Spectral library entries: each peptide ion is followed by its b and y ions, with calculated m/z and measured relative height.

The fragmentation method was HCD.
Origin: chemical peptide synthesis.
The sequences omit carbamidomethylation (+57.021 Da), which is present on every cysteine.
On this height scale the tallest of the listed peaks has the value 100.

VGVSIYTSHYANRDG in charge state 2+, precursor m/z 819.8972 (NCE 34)
157.097/14.3% = b2
256.166/12.3% = b3
343.198/17.1% = b4
347.167/4.2% = y3
416.688/5.9% = y7 2+
456.282/2.6% = b5
460.204/5.4% = y8 2+
461.210/12.5% = y4
510.728/5.9% = y9 2+
532.247/25.1% = y5
592.260/19.3% = y10 2+
648.802/7.8% = y11 2+
692.318/21.2% = y12 2+
695.311/29.5% = y6
741.852/3.5% = y13 2+
770.363/8.5% = y14 2+
782.381/2.1% = b14 2+
832.370/32.0% = y7
919.402/45.1% = y8
1020.449/65.4% = y9
1183.513/100.0% = y10
1296.597/20.9% = y11
1383.629/27.7% = y12
1539.719/2.7% = y14

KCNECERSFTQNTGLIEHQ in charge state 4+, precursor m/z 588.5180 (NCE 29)
147.076/100.0% = y1
263.635/6.0% = y4 2+
284.135/37.9% = y2
320.177/3.1% = y5 2+
348.687/16.1% = y6 2+
413.178/28.0% = y3
438.185/5.0% = b10 3+
526.262/53.7% = y4
532.218/6.6% = b4
552.568/9.4% = b13 3+
606.250/19.8% = b9 2+
639.346/21.4% = y5
656.774/44.3% = b10 2+
687.836/4.4% = y12 2+
688.313/4.2% = y17 3+
696.367/84.4% = y6
720.803/55.4% = b11 2+
777.825/39.3% = b12 2+
797.415/12.3% = y7
856.859/18.4% = b14 2+
911.458/7.2% = y8
913.401/6.9% = b15 2+

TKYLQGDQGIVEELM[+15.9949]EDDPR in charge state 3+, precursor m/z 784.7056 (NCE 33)
175.119/11.2% = y1
230.150/5.2% = b2
272.172/100.0% = y2
387.199/3.6% = y3
502.226/3.6% = y4
506.297/2.3% = b4
631.268/6.9% = y5
634.356/2.2% = b5
691.377/1.6% = b6
731.365/2.8% = b13 2+
778.304/10.1% = y6
806.404/2.3% = b7
891.388/6.1% = y7
934.463/2.1% = b8
991.484/11.3% = b9
1020.430/4.7% = y8
1104.568/9.6% = b10
1149.473/5.9% = y9
1203.637/2.6% = b11
1248.541/6.0% = y10

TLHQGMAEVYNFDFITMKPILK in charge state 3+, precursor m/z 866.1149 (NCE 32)
147.113/19.5% = y1
187.144/13.0% = y3 2+
215.139/5.4% = b2
260.197/25.6% = y2
352.198/40.6% = b3
365.238/0.7% = y6 2+
370.181/1.4% = b7 2+
373.281/3.8% = y3
415.762/9.9% = y7 2+
434.703/10.5% = b8 2+
470.334/100.0% = y4
472.304/5.4% = y8 2+
480.257/16.7% = b4
484.237/7.8% = b9 2+
537.278/8.8% = b5
545.838/7.1% = y9 2+
565.769/4.2% = b10 2+
598.429/25.9% = y5
603.352/3.7% = y10 2+
622.790/5.6% = b11 2+
668.318/15.7% = b6
676.886/4.0% = y11 2+
696.324/5.5% = b12 2+
729.469/20.5% = y6
733.907/3.9% = y12 2+
739.356/21.3% = b7
753.838/6.1% = b13 2+
815.439/2.3% = y13 2+
827.372/1.8% = b14 2+
830.517/65.9% = y7
864.973/0.8% = y14 2+
868.398/61.2% = b8
934.438/0.8% = b16 2+
943.601/27.8% = y8
965.013/1.0% = y16 2+
967.467/57.6% = b9
1059.044/1.7% = y18 2+
1090.669/18.6% = y9
1112.532/1.8% = b19 2+
1123.073/1.7% = y19 2+
1130.530/16.6% = b10
1191.603/1.8% = y20 2+
1205.696/21.0% = y10
1244.573/11.6% = b11
1352.765/8.7% = y11
1391.641/2.3% = b12
1466.808/8.0% = y12
1506.668/8.4% = b13
1629.871/4.5% = y13
1653.737/3.3% = b14
1728.939/0.7% = y14
1766.821/0.8% = b15

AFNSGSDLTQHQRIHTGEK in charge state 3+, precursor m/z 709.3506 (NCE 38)
147.113/47.1% = y1
219.113/68.6% = b2
333.177/39.6% = y3
434.225/100.0% = y4
571.283/38.8% = y5
667.850/30.5% = y11 2+
724.392/26.2% = y12 2+
781.905/20.6% = y13 2+
825.421/28.1% = y14 2+
840.469/41.4% = y7
853.932/39.6% = y15 2+
893.400/19.0% = b9
897.448/54.6% = y16 2+
954.470/57.2% = y17 2+
968.527/40.1% = y8
1105.586/54.9% = y9
1233.645/28.9% = y10
1447.776/22.5% = y12

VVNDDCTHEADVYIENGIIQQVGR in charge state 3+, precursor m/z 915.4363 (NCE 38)
175.119/41.3% = y1
199.144/27.9% = b2
232.140/35.4% = y2
331.209/18.1% = y3
459.267/23.0% = y4
587.326/62.5% = y5
628.746/21.3% = b11 2+
700.410/100.0% = y6
813.494/19.3% = y7
870.516/51.2% = y8
941.378/10.9% = b8
984.559/45.6% = y9
1113.601/44.9% = y10
1226.685/22.6% = y11
1256.485/52.6% = b11
1355.553/19.2% = b12

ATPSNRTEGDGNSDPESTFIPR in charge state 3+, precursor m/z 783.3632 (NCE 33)
173.092/11.9% = b2
175.119/5.7% = y1
272.172/22.9% = y2
385.256/6.8% = y3
473.753/23.8% = y8 2+
515.233/2.7% = b10 2+
532.324/10.4% = y4
627.321/1.6% = b6
633.372/14.4% = y5
660.315/0.9% = y12 2+
720.404/42.5% = y6
728.369/1.7% = b7
849.446/16.3% = y7
946.499/100.0% = y8
996.456/1.6% = y18 2+
1029.460/8.6% = b10
1039.972/3.8% = y19 2+
1061.526/7.8% = y9
1086.481/1.5% = b11
1087.485/2.0% = b21 2+
1088.499/28.2% = y20 2+
1148.558/4.6% = y10
1200.524/3.4% = b12
1287.556/1.1% = b13
1319.623/3.8% = y12
1402.583/14.5% = b14
1491.671/1.2% = y14